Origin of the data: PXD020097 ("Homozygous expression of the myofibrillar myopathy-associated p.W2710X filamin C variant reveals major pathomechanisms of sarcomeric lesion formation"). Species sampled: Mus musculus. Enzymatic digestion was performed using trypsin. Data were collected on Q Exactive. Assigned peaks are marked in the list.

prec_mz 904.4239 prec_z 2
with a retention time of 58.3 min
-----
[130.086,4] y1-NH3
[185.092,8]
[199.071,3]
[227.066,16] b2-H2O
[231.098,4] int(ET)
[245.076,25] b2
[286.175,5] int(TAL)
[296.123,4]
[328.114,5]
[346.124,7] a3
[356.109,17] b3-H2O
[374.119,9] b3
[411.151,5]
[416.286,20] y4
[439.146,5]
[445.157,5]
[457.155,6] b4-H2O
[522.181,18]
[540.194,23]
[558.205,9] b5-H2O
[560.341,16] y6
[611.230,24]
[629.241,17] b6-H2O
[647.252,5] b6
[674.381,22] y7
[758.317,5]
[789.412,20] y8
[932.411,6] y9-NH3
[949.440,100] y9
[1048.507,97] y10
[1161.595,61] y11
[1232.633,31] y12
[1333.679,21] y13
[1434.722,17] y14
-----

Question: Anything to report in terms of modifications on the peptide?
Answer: Yes. Reportable: carbamidomethylation on C9.

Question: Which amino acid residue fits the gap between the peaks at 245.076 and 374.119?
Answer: Taking the difference yields 129.043, in agreement with glutamate (E), residue mass 129.043.

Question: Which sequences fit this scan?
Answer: {"DEETTALVC[+57.0215]DNGSGLVK": 0.99}